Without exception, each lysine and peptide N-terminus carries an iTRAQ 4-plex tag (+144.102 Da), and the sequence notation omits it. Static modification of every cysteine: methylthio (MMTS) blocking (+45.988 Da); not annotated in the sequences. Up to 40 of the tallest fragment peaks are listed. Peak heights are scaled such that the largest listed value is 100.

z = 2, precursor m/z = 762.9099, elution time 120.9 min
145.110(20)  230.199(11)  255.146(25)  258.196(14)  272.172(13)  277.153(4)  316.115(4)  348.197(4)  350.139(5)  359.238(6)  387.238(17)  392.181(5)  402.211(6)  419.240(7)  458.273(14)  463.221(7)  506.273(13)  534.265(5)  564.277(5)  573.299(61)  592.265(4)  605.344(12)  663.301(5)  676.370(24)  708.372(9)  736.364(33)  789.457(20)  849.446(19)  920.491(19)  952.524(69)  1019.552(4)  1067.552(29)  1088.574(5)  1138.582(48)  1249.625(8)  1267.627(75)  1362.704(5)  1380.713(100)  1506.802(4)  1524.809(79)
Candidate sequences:
#1 LEADYLAVSFPR	99%
Precursor error: -3.5 ppm
Bond coverage: 10 of 11
Stretches of unproven order: P11-R12
Matched peaks: {"cleaved tag": 145.110, "a(1)": 230.199, "y(2)-NH3": 255.146, "b(1)": 258.196, "y(2)": 272.172, "internal-YL": 277.153, "internal-EAD": 316.115, "a(2)": 359.238, "b(2)": 387.238, "internal-DYL": 392.181, "y(3)-NH3": 402.211, "y(3)": 419.240, "b(3)": 458.273, "internal-ADYL": 463.221, "y(4)": 506.273, "b(4)": 573.299, "y(5)": 605.344, "y(6)": 676.370, "a(5)": 708.372, "b(5)": 736.364, "y(7)": 789.457, "b(6)": 849.446, "b(7)": 920.491, "y(8)": 952.524, "b(8)": 1019.552, "y(9)": 1067.552, "b(9)-H2O": 1088.574, "y(10)": 1138.582, "y(11)-H2O": 1249.625, "y(11)": 1267.627, "parent": 1524.809}

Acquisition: The sample was prepared from Acidithiobacillus ferrooxidans ATCC 53993. Sample details: strain: ATCC 53993; material: cells; itraq mix: control (114), adapted to 100 mM CdSO4 (115), 60 min shock in 75 mM CdSO4 (116). The proteins had been digested by trypsin. Instrument for these spectra: TripleTOF 5600.